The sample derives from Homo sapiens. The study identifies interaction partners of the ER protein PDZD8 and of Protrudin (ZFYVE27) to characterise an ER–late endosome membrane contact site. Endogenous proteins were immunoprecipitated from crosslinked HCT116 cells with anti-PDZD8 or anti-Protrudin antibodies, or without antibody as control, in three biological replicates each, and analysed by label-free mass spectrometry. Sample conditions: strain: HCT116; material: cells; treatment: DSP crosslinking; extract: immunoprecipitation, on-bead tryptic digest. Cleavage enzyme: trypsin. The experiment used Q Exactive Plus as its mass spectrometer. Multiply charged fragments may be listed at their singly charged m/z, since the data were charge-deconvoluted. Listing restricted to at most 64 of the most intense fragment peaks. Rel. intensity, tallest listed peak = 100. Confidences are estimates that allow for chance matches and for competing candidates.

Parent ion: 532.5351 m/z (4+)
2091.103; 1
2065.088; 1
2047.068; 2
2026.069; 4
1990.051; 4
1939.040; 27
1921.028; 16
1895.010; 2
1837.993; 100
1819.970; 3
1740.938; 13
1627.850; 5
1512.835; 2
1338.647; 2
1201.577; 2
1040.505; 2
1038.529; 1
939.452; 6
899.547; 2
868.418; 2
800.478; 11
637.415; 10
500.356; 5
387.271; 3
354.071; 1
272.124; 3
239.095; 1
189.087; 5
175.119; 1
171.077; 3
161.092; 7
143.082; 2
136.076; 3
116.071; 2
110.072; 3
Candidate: TSTPLDREEQAVYHLLVR (confident, 99%)
PTMs: none
Chemical formula: C93H151N27O30
Calculated mass: 2126.1120 Da
Intensity explained: 87%
Species: Homo sapiens
Fragment ions: 1837.99 is y15; 1939.04 is y16; 1921.03 is y16-18; 1740.94 is y14; 800.48 is y6; 637.42 is y5; 161.09 is a2; 500.36 is y4; 189.09 is b2; 1627.85 is y13; 2026.07 is y17; 272.12 is b3-18; 171.08 is b2-18; 387.27 is y3; 110.07 is H immonium; 1819.97 is y15-18; 136.08 is Y immonium; 1512.84 is y12; 899.55 is y7; 175.12 is y1